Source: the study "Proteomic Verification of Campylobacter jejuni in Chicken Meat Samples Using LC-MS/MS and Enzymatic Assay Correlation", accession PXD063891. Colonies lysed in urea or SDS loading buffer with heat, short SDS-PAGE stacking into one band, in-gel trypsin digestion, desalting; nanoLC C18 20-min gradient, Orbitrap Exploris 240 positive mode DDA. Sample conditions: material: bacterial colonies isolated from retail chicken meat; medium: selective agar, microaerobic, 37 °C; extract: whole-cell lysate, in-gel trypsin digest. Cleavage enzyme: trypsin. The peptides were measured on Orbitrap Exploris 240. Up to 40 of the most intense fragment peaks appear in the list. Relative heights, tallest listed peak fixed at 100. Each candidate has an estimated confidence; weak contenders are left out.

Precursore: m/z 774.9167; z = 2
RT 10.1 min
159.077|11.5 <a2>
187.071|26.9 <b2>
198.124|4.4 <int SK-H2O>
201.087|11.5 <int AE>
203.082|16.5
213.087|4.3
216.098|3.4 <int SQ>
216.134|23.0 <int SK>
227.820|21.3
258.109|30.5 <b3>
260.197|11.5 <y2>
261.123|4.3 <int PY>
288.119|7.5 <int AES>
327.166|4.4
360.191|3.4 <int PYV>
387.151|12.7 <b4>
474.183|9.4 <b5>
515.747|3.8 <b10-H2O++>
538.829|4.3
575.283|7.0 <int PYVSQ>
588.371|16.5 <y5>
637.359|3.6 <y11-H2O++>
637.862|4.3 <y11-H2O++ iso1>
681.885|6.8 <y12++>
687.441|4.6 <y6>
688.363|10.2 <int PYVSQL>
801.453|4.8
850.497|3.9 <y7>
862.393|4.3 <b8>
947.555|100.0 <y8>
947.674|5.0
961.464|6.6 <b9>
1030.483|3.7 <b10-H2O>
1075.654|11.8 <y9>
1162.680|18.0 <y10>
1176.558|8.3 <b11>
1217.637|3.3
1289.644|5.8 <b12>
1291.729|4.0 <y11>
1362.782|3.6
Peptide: DAAESKPYVSQLLK - confident, 99%
Modifications: none; Elemental formula: C69H113N17O23; Theoretical neutral mass: 1547.8195 Da; Precursor error: -0.4 ppm; Intensity explained: 85%; Cleavages seen: 10 of 13; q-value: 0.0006; Observed mass: 1547.819 Da; Order taken from the database: D1-A2, S10-Q11, L13-K14